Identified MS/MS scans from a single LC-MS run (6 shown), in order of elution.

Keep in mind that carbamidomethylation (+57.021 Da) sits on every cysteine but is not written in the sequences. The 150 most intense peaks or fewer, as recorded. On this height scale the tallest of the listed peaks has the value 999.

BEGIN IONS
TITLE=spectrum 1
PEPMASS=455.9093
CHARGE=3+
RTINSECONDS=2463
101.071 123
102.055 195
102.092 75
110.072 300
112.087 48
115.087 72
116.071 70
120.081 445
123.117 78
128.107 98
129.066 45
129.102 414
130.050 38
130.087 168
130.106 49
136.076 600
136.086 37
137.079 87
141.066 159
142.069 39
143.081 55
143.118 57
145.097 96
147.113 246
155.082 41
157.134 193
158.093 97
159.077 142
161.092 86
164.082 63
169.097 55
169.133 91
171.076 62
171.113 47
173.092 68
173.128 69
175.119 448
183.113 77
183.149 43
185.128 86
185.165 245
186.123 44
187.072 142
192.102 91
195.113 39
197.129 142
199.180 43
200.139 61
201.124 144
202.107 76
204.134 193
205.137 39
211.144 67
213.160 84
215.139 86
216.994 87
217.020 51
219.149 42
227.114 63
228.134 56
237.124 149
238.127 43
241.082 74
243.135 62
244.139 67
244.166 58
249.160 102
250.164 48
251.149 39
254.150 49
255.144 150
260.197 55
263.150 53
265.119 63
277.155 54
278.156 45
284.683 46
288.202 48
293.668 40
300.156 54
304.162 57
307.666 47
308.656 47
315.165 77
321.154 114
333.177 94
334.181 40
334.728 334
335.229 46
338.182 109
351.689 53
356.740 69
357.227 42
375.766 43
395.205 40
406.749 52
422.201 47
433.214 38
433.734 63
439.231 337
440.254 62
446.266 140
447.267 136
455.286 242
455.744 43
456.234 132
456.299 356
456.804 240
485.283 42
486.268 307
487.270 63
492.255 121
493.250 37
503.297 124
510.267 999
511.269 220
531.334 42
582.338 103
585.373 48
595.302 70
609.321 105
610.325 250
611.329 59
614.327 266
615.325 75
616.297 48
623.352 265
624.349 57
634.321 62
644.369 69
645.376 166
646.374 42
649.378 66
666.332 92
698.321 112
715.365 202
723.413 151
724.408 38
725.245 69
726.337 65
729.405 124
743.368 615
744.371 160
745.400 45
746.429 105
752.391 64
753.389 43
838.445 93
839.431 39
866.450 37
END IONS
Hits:
1. SRLEQEIATYR (strong)
PTMs: none
Fragment ions: imm Q at 101.071 | imm E at 102.055 | imm R-NH3 at 112.087 | imm Y at 136.076 | imm Y isotope at 137.079 | y1-NH3 at 158.093 | y1 at 175.119 | b2-NH3 at 227.114 | b2 at 244.139 | b5++ at 307.666 | y2-NH3 at 321.154 | y2 at 338.182 | b3 at 357.227 | y3-NH3 at 422.201 | y3 at 439.231 | b4 at 486.268 | b4 isotope at 487.270 | y4-H2O at 492.255 | y4 at 510.267 | y4 isotope at 511.269 | b5 at 614.327 | b5 isotope at 615.325 | y5 at 623.352 | y5 isotope at 624.349 | b6-NH3 at 726.337 | b6 at 743.368 | b6 isotope at 744.371 | y6 at 752.391 | y6 isotope at 753.389 | b7-H2O at 838.445 | b7-NH3 at 839.431

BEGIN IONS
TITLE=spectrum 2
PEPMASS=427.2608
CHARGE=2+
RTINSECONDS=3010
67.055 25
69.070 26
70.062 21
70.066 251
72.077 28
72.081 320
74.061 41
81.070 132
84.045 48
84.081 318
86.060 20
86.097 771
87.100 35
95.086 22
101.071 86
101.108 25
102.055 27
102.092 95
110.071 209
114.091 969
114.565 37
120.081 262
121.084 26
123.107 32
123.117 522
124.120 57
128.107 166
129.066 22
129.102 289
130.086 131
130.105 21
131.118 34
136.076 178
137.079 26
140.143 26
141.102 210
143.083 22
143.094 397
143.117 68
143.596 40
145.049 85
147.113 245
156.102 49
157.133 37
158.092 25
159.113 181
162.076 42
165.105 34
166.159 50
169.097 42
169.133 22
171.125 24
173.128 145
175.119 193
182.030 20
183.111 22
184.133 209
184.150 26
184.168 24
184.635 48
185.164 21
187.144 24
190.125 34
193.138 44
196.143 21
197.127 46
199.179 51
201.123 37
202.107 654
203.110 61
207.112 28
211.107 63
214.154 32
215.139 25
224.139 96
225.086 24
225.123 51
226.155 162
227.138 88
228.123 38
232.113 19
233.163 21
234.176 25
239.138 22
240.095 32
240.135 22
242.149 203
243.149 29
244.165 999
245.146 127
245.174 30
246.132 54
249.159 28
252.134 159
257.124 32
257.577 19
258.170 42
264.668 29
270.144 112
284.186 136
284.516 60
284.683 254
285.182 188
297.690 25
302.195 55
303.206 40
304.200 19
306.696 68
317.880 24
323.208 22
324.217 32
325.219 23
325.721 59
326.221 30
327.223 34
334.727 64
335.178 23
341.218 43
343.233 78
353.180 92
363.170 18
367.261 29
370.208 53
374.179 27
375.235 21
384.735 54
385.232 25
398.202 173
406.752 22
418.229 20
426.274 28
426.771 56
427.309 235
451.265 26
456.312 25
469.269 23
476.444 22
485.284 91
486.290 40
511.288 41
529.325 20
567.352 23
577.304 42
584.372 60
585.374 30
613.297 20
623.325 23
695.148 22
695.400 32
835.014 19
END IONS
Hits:
1. [+42.0106]-VQQLVPK (strong)
PTMs: acetylation on the N-terminus
Organism: Mus musculus
Fragment ions: imm P at 70.066 | imm V at 72.081 | imm Q-NH3 at 84.045 | imm K-NH3 at 84.081 | imm L/I at 86.097 | imm L/I isotope at 87.100 | imm Q at 101.071 | imm K at 101.108 | a1 at 114.091 | y1-H2O at 129.102 | y1-NH3 at 130.086 | y1-H2O isotope at 130.105 | y1 at 147.113 | y2-H2O at 226.155 | y2-NH3 at 227.138 | a2 at 242.149 | y2 at 244.165 | b2-H2O at 252.134 | b2 at 270.144 | internal QLV at 341.218 | y3 at 343.233 | a3 at 370.208 | b3 at 398.202 | y4 at 456.312 | b4 at 511.288 | y5-NH3 at 567.352 | y5 at 584.372 | y5 isotope at 585.374 | y6-NH3 at 695.400

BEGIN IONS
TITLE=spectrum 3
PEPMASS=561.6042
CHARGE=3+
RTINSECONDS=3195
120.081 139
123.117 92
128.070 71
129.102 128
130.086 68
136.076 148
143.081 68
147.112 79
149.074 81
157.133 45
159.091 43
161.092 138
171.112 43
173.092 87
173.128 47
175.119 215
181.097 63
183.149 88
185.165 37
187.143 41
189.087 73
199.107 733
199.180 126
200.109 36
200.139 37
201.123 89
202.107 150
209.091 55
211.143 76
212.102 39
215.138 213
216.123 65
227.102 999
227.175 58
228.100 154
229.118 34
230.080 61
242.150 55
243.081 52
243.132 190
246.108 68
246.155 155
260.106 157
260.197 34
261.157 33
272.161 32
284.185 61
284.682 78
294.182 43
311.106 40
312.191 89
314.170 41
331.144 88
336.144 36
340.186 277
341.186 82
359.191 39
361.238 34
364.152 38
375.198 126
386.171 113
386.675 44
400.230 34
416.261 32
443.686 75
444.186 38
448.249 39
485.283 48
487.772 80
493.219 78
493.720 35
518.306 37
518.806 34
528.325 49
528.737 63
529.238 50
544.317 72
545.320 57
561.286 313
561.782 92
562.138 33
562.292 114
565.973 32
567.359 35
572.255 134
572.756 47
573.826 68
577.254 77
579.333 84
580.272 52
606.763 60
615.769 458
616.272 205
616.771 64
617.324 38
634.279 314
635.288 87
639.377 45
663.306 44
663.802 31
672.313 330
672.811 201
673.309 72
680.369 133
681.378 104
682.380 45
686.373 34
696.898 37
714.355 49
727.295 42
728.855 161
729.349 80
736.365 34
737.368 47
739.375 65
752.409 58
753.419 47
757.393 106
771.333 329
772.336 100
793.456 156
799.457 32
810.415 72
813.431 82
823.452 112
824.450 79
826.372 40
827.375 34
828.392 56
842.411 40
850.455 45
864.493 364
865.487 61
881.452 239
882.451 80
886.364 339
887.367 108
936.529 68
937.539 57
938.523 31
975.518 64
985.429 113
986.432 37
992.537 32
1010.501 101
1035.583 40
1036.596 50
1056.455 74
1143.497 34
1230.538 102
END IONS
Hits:
1. [+26.0157]-EALLSSAVDHGSDEAR (strong)
PTMs: an acetaldehyde adduct on the N-terminus
Organism: Mus musculus
Fragment ions: a1 at 128.070 | internal AV at 171.112 | internal LS-CO at 173.128 | y1 at 175.119 | a2 at 199.107 | internal LL-CO at 199.180 | a2 isotope at 200.109 | internal LS at 201.123 | b2-H2O at 209.091 | b2 at 227.102 | internal LL at 227.175 | internal SSA at 246.108 | y2 at 246.155 | a3 at 312.191 | b3 at 340.186 | b3 isotope at 341.186 | internal LSSA at 359.191 | y3 at 375.198 | y7++ at 386.171 | y7++ isotope at 386.675 | y8++ at 443.686 | y8++ isotope at 444.186 | y9++ at 493.219 | y9++ isotope at 493.720 | y10++ at 528.737 | y10++ isotope at 529.238 | y11++ at 572.255 | y11++ isotope at 572.756 | y5 at 577.254 | y12-H2O++ at 606.763 | y12++ at 615.769 | y12++ isotope at 616.272 | y12++ 2nd isotope at 616.771 | y6 at 634.279 | y6 isotope at 635.288 | y13-H2O++ at 663.306 | y13-H2O++ isotope at 663.802 | y13++ at 672.313 | y13++ isotope at 672.811 | y13++ 2nd isotope at 673.309 | y14++ at 728.855 | y7 at 771.333 | y7 isotope at 772.336 | y8 at 886.364 | y8 isotope at 887.367 | y9 at 985.429 | y9 isotope at 986.432 | y11 at 1143.497 | y12 at 1230.538

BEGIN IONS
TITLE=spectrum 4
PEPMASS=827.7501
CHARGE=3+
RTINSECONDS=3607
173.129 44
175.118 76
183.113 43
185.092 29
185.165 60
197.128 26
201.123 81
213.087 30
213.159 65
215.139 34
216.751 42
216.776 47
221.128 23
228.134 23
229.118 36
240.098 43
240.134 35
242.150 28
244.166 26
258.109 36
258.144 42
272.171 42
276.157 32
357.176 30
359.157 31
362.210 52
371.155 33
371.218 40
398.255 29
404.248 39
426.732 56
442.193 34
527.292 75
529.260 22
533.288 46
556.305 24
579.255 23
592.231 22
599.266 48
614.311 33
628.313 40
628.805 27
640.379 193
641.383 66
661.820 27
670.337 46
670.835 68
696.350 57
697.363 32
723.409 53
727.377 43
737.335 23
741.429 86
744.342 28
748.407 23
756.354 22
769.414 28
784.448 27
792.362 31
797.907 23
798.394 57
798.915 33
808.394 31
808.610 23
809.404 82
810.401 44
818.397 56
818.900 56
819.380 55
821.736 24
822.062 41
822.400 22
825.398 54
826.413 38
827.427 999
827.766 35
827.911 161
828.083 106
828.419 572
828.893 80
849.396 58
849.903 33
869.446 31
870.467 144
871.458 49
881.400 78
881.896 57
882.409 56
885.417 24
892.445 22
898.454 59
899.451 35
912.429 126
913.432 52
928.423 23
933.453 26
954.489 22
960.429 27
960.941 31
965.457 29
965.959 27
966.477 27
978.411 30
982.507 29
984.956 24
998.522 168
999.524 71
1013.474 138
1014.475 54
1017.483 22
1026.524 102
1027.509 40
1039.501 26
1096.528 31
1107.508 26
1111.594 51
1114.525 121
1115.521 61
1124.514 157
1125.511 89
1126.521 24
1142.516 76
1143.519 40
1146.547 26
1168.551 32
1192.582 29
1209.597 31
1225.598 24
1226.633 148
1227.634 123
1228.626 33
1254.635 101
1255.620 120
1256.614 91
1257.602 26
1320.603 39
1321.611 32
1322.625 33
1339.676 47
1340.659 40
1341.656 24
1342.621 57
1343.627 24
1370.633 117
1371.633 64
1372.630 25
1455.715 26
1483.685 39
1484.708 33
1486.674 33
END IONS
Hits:
1. RIQEITEQLDIT[+27.9949]TSEYEKEK (strong)
PTMs: formylation on T12
Organism: Mus musculus
Fragment ions: internal IT-H2O at 197.128 | internal LD-CO at 201.123 | internal IT at 215.139 | internal LD at 229.118 | internal QE-H2O at 240.098 | internal IQ at 242.150 | internal QE at 258.109 | y2-H2O at 258.144 | y2 at 276.157 | internal QLD at 357.176 | internal TEQ at 359.157 | b6-H2O++ at 362.210 | b6++ at 371.218 | b3 at 398.255 | y3 at 404.248 | b7-H2O++ at 426.732 | b4 at 527.292 | y4 at 533.288 | b9++ at 556.305 | y10++ at 628.313 | b5 at 640.379 | b5 isotope at 641.383 | y5 at 696.350 | b6-H2O at 723.409 | b6 at 741.429 | prec-H2O+++ at 821.736 | prec-NH3+++ at 822.062 | prec-NH3+++ isotope at 822.400 | y6 at 825.398 | b7 at 870.467 | y7 at 912.429 | y7 isotope at 913.432 | b16-NH3++ at 966.477 | b8 at 998.522 | b8 isotope at 999.524 | y8 at 1013.474 | y8 isotope at 1014.475 | b17++ at 1039.501 | b9 at 1111.594 | y9-H2O at 1124.514 | y9-H2O isotope at 1125.511 | y9-H2O 2nd isotope at 1126.521 | y9 at 1142.516 | y9 isotope at 1143.519 | b10-NH3 at 1209.597 | b10 at 1226.633 | b10 isotope at 1227.634 | y10 at 1255.620 | y10 isotope at 1256.614 | y11 at 1370.633 | y11 isotope at 1371.633 | y11 2nd isotope at 1372.630 | y12 at 1483.685

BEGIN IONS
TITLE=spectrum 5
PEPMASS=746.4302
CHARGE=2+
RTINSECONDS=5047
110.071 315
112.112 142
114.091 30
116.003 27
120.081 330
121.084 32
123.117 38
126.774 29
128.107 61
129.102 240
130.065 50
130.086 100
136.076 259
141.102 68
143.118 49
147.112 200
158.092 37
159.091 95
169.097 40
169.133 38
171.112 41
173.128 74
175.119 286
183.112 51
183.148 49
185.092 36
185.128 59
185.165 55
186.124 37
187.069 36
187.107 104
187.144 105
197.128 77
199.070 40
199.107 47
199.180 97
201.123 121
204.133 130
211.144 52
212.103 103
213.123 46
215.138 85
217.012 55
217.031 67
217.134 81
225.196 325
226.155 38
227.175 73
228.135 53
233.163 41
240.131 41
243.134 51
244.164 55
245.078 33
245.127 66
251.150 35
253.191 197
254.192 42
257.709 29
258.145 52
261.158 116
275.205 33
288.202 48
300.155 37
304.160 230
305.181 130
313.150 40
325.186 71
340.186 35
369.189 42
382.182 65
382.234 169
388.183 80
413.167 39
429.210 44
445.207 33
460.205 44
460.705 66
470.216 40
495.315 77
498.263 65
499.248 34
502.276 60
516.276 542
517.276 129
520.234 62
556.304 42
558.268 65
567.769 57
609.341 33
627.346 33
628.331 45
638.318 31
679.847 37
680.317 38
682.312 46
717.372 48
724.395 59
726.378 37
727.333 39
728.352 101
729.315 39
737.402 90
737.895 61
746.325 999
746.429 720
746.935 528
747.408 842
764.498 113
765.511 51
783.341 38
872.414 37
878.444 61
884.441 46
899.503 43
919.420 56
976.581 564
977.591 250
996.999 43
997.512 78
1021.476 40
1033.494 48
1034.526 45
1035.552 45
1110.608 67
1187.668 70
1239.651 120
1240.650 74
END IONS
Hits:
1. [+26.0157]-ILELLRPDPNTGK (strong)
PTMs: an acetaldehyde adduct on the N-terminus
Organism: Mus musculus
Fragment ions: a1 at 112.112 | y1-H2O at 129.102 | y1-NH3 at 130.086 | y1 at 147.112 | y2-H2O at 186.124 | y2-NH3 at 187.107 | y2 at 204.133 | a2 at 225.196 | b2 at 253.191 | b2 isotope at 254.192 | y3 at 305.181 | internal PNT at 313.150 | internal RPD at 369.189 | b3 at 382.234 | b4 at 495.315 | y5-H2O at 498.263 | y5-NH3 at 499.248 | y5 at 516.276 | y5 isotope at 517.276 | y7 at 728.352 | prec++ at 746.429 | prec++ isotope at 746.935 | b6 at 764.498 | y8 at 884.441 | b8 at 976.581 | b8 isotope at 977.591 | y10 at 1110.608 | b10 at 1187.668 | y11 at 1239.651 | y11 isotope at 1240.650

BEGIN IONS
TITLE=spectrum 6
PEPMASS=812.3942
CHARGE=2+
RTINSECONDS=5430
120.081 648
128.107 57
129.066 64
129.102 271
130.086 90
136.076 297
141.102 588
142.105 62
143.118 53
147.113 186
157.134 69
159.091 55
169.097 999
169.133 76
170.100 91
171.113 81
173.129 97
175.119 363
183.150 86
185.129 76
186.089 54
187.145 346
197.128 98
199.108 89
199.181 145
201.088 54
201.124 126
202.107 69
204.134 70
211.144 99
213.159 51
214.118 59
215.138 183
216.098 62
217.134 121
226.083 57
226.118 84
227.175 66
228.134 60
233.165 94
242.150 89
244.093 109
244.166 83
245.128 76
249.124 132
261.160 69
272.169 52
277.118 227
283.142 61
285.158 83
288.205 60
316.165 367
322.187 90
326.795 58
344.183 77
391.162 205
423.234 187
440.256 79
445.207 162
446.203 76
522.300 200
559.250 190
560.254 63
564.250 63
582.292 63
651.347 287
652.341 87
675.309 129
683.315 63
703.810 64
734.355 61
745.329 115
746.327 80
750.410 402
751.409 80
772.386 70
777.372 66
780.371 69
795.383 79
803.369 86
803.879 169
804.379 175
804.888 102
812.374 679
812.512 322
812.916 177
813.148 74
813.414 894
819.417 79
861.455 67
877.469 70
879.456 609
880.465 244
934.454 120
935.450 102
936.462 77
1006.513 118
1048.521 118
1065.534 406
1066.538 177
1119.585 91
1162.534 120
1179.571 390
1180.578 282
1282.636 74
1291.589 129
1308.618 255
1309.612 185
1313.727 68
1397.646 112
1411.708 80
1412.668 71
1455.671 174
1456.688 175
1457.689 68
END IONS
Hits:
1. [+26.0157]-AAFENWEVEVTFR (strong)
PTMs: an acetaldehyde adduct on the N-terminus
Organism: Mus musculus
Fragment ions: imm F at 120.081 | a2 at 141.102 | a2 isotope at 142.105 | imm W at 159.091 | b2 at 169.097 | b2 isotope at 170.100 | internal VT-CO at 173.129 | y1 at 175.119 | internal VT at 201.124 | internal EN-CO at 216.098 | internal EN-H2O at 226.083 | internal EN at 244.093 | internal TF at 249.124 | internal FE at 277.118 | b3 at 316.165 | y2 at 322.187 | internal FEN at 391.162 | y3 at 423.234 | b4 at 445.207 | y4 at 522.300 | b5 at 559.250 | b5 isotope at 560.254 | y5 at 651.347 | b6 at 745.329 | b6 isotope at 746.327 | y6 at 750.410 | y6 isotope at 751.409 | prec-NH3++ at 803.879 | prec-NH3++ isotope at 804.379 | y7 at 879.456 | y7 isotope at 880.465 | y8 at 1065.534 | y8 isotope at 1066.538 | y9 at 1179.571 | y9 isotope at 1180.578 | y10-NH3 at 1291.589 | y10 at 1308.618 | y10 isotope at 1309.612

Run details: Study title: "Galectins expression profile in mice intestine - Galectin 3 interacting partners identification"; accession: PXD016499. The sample is from Mus musculus. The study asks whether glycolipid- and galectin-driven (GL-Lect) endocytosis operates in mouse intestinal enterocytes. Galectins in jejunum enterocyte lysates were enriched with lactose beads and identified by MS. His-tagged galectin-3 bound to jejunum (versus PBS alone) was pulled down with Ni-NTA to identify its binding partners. Sample conditions: strain: C57BL/6; material: jejunum enterocytes. The proteins underwent trypsin digestion. Fragmentation mode: HCD.